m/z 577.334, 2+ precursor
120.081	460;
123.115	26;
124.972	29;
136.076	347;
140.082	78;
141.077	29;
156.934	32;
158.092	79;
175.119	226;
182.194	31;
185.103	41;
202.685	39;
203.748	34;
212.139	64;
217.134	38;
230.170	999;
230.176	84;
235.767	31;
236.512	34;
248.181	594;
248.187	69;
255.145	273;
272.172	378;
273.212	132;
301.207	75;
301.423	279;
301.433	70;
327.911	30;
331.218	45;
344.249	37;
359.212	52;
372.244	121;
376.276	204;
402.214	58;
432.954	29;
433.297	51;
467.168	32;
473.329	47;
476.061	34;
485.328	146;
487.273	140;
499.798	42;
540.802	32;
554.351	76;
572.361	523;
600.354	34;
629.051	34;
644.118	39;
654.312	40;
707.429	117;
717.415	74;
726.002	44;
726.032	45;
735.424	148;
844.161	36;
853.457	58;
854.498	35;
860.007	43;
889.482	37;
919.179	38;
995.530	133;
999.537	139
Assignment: [TMT6plex]-AALSYFPR (0.99)
Theoretical neutral mass: 1152.6494 Da; Intensity explained: 59%; Backbone bonds with an ion: 7 of 7; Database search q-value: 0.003; Taxon: Mus musculus
Ions assigned:
120.081	460 (imm(F));
123.115	26 (?);
124.972	29 (?);
136.076	347 (imm(Y));
140.082	78 (?);
141.077	29 (?);
156.934	32 (?);
158.092	79 (y1-NH3);
175.119	226 (y1);
182.194	31 (?);
185.103	41 (?);
202.685	39 (?);
203.748	34 (?);
212.139	64 (?);
217.134	38 (?);
230.170	999 (whole tag);
230.176	84 (?);
235.767	31 (?);
236.512	34 (?);
248.181	594 (?);
248.187	69 (?);
255.145	273 (y2-NH3);
272.172	378 (y2);
273.212	132 (a1);
301.207	75 (b1);
301.423	279 (?);
301.433	70 (?);
327.911	30 (?);
331.218	45 (?);
344.249	37 (a2);
359.212	52 (?);
372.244	121 (b2);
376.276	204 (?);
402.214	58 (y3-NH3);
432.954	29 (?);
433.297	51 (?);
467.168	32 (?);
473.329	47 (?);
476.061	34 (?);
485.328	146 (b3);
487.273	140 (?);
499.798	42 (?);
540.802	32 (?);
554.351	76 (b4-H2O);
572.361	523 (b4);
600.354	34 (?);
629.051	34 (?);
644.118	39 (?);
654.312	40 (?);
707.429	117 (a5);
717.415	74 (b5-H2O);
726.002	44 (?);
726.032	45 (?);
735.424	148 (b5);
844.161	36 (?);
853.457	58 (y7);
854.498	35 (?);
860.007	43 (?);
889.482	37 (?);
919.179	38 (?);
995.530	133 (?);
999.537	139 (?)

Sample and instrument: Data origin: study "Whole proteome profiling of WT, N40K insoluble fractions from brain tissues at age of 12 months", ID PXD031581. The sample was prepared from Mus musculus. Conditions of this sample: run type: fraction series; material: hippocampus; time: 12 months of age; extract: RIPA-insoluble fraction (8 M urea, 2% SDS); tmt mix: wild type and N40K transgenic; fraction: 25. The digesting enzyme was trypsin. Fragmentation was carried out by HCD, with Q Exactive HF as the instrument.